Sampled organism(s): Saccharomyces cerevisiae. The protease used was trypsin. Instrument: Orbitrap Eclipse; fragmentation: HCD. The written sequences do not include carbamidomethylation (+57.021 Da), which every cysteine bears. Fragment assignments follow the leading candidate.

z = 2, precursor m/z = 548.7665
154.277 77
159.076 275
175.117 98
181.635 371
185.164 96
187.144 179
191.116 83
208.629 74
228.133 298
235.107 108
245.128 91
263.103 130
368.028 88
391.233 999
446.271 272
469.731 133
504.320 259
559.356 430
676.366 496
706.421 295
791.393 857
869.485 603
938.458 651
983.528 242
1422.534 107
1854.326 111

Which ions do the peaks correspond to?
- 159.076: b2
- 235.107: int. FD-CO
- 245.128: int. PF
- 263.103: int. FD
- 391.233: y3
- 469.731: y8++
- 504.320: y4
- 676.366: y6
- 791.393: y7
- 938.458: y8

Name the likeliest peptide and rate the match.
SAFDGDIPFK (prob. 0.99)

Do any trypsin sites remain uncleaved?
No missed cleavages.